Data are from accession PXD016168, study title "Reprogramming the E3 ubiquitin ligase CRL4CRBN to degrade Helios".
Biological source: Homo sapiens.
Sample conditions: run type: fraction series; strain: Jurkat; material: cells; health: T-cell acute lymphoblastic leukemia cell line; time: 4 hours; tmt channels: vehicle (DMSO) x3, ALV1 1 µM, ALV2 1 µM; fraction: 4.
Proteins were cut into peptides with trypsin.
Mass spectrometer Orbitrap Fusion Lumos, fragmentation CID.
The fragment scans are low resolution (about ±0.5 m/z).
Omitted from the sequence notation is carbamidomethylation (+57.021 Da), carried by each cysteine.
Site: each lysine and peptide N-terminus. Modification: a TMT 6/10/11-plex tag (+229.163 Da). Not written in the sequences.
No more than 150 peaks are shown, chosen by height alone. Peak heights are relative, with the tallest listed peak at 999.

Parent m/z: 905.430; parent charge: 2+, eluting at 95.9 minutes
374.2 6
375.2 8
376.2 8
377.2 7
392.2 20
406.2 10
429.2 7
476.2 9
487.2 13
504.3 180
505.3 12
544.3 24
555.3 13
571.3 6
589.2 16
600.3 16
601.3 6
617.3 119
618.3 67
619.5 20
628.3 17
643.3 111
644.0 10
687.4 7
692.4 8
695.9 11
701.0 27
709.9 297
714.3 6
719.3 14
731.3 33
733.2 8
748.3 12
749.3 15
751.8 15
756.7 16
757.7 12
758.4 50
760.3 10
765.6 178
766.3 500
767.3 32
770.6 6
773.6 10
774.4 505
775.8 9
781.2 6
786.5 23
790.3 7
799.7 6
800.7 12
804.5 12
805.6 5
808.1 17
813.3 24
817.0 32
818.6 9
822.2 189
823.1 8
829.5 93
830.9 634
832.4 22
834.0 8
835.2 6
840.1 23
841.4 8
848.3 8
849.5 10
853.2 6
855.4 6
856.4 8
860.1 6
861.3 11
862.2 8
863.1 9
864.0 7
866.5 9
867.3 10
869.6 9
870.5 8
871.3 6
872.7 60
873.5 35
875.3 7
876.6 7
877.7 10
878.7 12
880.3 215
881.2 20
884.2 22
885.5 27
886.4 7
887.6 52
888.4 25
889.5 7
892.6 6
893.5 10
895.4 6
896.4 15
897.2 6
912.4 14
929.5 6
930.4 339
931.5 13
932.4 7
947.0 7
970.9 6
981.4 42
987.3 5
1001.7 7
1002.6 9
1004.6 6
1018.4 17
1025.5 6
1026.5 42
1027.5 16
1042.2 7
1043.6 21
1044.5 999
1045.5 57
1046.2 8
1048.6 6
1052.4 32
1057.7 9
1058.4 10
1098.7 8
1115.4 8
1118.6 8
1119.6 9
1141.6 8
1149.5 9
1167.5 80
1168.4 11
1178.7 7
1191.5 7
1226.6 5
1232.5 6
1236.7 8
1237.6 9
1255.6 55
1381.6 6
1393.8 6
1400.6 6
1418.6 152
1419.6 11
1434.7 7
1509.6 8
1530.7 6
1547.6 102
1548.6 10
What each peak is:
392.2,y3 +EIM
766.3,y6 +PNY
880.3,y7 +N
981.4,y8 +T
1052.4,y9 +A
1167.5,y10 +D
544.3,b3 +AQD
643.3,b4 +V
758.4,b5 +D
829.5,b6 +A
930.4,b7 +T
1044.5,b8 +N
1255.6,b10 +PN
1418.6,b11 +Y
1547.6,b12 +E
1026.5,b8-18
767.3,y6 13C
881.2,y7 13C
931.5,b7 13C
1045.5,b8 13C
1168.4,y10 13C
1419.6,b11 13C
1548.6,b12 13C
Best candidate: AQDVDATNPNYEIM (confident)
Elemental formula: C74[13C]4H121N18[15N]O28S
Matched intensity: 46%
Precursor neutral mass: 1808.845 Da